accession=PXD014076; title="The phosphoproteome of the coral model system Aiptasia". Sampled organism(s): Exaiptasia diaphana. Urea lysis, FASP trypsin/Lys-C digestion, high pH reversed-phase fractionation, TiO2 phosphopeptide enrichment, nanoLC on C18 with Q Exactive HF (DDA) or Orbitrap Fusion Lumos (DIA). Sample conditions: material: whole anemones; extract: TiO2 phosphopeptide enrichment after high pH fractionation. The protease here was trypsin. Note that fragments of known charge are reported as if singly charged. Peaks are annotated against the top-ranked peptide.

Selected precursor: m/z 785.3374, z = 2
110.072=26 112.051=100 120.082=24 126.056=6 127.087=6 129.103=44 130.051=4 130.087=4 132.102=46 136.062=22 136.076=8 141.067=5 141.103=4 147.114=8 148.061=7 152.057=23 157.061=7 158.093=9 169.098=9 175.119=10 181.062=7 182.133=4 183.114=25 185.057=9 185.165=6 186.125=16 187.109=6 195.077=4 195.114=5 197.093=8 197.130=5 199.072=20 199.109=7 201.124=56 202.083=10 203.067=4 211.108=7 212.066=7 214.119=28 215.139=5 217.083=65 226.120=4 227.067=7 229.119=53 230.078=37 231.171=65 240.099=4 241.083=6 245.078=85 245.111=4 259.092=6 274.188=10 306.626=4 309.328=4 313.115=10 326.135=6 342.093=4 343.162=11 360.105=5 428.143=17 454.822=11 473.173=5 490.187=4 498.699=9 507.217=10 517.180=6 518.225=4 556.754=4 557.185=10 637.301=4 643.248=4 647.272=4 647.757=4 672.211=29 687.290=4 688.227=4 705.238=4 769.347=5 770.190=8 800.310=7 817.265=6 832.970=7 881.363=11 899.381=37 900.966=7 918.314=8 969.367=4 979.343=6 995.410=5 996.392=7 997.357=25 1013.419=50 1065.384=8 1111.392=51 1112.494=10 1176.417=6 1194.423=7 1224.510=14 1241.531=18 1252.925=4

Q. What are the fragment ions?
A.
mz,ion
132.102,y1
231.171,y2
245.078,b2
360.105,b3
770.190,b6
997.357,b8
1111.392,b9
227.067,b2-H2O
342.093,b3-H2O
557.185,b5-H3PO4
672.211,b6-H3PO4
800.310,b7-H3PO4
899.381,b8-H3PO4
979.343,b8-H2O
1013.419,b9-H3PO4
507.217,b9-H3PO4^2
1112.494,b10-H3PO4
556.754,b10-H3PO4^2
1241.531,b11-H3PO4
217.083,a2
969.367,a8
343.162,internal NVE

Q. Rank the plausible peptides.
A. {"DEDS(ph)QDKVNVEVI": 0.99}

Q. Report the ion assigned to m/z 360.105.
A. Assignment for m/z 360.105: b3, i.e. the first 3 residues (DED), charge 1+.

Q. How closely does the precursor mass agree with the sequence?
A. The mass error is -0.3 ppm, as the calculated m/z is 785.3376.

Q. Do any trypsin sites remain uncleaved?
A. 1, namely after K7.